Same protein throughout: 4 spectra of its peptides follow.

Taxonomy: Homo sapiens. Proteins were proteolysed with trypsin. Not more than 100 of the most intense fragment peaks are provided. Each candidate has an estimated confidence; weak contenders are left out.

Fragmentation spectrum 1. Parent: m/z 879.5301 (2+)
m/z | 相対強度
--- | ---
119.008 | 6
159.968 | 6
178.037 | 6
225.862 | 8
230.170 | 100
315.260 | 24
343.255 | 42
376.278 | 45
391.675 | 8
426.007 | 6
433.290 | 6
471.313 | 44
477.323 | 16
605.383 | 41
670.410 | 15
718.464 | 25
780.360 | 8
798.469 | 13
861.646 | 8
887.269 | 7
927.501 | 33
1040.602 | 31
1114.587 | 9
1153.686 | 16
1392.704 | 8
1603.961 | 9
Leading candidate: (+229.16)-LQAQQELLQTK(+229.16) (confidence 99%)
Fragment assignments: 376.28 [y1], 477.32 [y2], 605.38 [y3], 718.46 [y4], 343.26 [b1], 471.31 [b2], 670.41 [b4], 798.47 [b5], 927.50 [b6], 1040.60 [b7], 1153.69 [b8], 315.26 [a1], 230.17 [intact tag]

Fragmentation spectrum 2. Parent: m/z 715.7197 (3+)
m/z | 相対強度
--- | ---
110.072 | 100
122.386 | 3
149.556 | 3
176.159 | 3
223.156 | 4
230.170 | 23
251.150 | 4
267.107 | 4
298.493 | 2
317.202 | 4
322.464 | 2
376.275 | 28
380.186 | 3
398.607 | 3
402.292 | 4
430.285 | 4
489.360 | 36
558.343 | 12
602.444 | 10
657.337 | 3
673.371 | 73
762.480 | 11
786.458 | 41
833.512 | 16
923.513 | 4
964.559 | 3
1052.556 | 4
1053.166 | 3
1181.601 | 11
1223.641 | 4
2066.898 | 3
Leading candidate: (+229.16)-SLQDLHEEMAC(+57.02)ILK(+229.16) (confidence 99%)
Fragment assignments: 376.28 [y1], 489.36 [y2], 602.44 [y3], 762.48 [y4], 833.51 [y5], 964.56 [y6], 317.20 [b1], 430.29 [b2], 558.34 [b3], 673.37 [b4], 786.46 [b5], 923.51 [b6], 1052.56 [b7], 1181.60 [b8], 402.29 [a2], 223.16 [internal LH-CO], 251.15 [internal LH], 267.11 [internal HE], 110.07 [immonium H], 230.17 [intact tag]

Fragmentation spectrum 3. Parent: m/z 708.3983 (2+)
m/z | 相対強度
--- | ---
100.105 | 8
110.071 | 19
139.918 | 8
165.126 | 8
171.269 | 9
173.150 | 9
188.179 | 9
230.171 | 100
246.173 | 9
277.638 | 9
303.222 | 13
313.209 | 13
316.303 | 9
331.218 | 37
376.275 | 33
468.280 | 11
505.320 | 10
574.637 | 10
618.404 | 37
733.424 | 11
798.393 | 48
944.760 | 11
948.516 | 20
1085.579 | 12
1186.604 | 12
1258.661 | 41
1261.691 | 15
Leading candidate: (+229.16)-THSQDIEK(+229.16) (confidence 99%)
Fragment assignments: 376.28 [y1], 505.32 [y2], 618.40 [y3], 733.42 [y4], 948.52 [y6], 1085.58 [y7], 331.22 [b1], 468.28 [b2], 798.39 [b5], 303.22 [a1], 110.07 [immonium H], 230.17 [intact tag]

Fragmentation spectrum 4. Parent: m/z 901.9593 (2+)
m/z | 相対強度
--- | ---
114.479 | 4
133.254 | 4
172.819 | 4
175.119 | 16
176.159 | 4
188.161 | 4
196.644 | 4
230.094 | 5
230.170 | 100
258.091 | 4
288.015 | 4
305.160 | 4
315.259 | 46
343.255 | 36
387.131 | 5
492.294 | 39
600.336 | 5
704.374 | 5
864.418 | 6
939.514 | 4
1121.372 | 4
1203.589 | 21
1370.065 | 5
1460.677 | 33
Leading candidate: (+229.16)-LPC(+57.02)PELC(+57.02)PDAVFR (confidence 99%)
Fragment assignments: 175.12 [y1], 492.29 [y4], 704.37 [y6], 864.42 [y7], 1203.59 [y10], 1460.68 [y12], 343.26 [b1], 600.34 [b3], 939.51 [b6], 305.16 [y2-NH3], 315.26 [a1], 230.09 [internal PC(+57.02)-CO], 258.09 [internal PC(+57.02)], 387.13 [internal C(+57.02)PE], 230.17 [intact tag]

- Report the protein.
  Tyrosine-protein kinase Fes/Fps (FES, P07332).

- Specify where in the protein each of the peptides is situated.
  THSQDIEK (130-137), SLQDLHEEMACILK (211-224), LQAQQELLQTK (377-387), LPCPELCPDAVFR (779-791).

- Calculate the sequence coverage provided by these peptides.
  The coverage comes to 46 of 822 residues, or 6%.